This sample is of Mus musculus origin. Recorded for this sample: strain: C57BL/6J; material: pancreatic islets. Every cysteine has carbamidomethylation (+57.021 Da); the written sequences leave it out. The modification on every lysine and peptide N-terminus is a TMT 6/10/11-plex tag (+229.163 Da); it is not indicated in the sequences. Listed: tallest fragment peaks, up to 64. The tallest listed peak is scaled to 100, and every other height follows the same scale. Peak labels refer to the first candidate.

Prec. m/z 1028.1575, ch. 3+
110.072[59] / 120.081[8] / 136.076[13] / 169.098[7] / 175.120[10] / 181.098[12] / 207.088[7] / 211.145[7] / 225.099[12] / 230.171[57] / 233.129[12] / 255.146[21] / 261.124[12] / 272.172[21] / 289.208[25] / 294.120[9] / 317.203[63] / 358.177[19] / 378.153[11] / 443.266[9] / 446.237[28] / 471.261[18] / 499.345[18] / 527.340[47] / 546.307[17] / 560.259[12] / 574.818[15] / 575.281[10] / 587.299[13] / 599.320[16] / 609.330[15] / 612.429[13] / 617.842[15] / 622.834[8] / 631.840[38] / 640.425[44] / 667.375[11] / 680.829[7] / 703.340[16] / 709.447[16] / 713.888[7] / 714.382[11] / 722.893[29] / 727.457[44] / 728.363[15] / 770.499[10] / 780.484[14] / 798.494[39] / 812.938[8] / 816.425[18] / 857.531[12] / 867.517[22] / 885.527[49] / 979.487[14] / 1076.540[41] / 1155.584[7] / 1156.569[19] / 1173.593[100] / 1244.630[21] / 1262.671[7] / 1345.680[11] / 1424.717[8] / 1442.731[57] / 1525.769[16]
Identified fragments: 110.072 [imm H], 136.076 [imm Y], 169.098 [int. AP], 175.120 [y1], 207.088 [int. SH-H2O], 211.145 [int. PL], 225.099 [int. SH], 230.171 [tag ion], 233.129 [int. PY-CO], 255.146 [y2-NH3], 261.124 [int. PY], 272.172 [y2], 289.208 [a1], 317.203 [b1], 358.177 [int. PPY], 446.237 [y4], 471.261 [int. PPYL], 499.345 [a3], 527.340 [b3], 546.307 [b9-H3PO4^2+], 574.818 [b10-H3PO4^2+], 575.281 [y5], 587.299 [y10^2+], 599.320 [int. PPYLQ], 612.429 [a4], 631.840 [b11-H3PO4^2+], 640.425 [b4], 680.829 [b11^2+], 703.340 [y6], 709.447 [b5-H2O], 727.457 [b5], 728.363 [int. PPYLQE], 770.499 [a6], 780.484 [b6-H2O], 798.494 [b6], 816.425 [y7], 857.531 [a7], 867.517 [b7-H2O], 885.527 [b7], 979.487 [y8], 1076.540 [y9], 1155.584 [y10-H2O], 1156.569 [y10-NH3], 1173.593 [y10], 1244.630 [y11], 1262.671 [b11-H3PO4], 1345.680 [y12], 1424.717 [y13-H2O], 1442.731 [y13], 1525.769 [y14-H3PO4]
Proposed sequence: SPLLSASHS[Phospho]GNVT[Phospho]PTAPPYLQESSPR
How sure: 98%
Mods: phosphorylation on S9 and phosphorylation on T13; Calculated mass: 3081.4413 Da; Precursor error: +3.1 ppm; Matched intensity: 88%; From protein: Type 2 phosphatidylinositol 4,5-bisphosphate 4-phosphatase (Pip4p2, Q9CZX7); Position in protein: 10-35; Protein's organism: Mus musculus; Measured neutral mass: 3081.451 Da; Order not shown by the fragments: P2-L3, H8-N11, V12-T13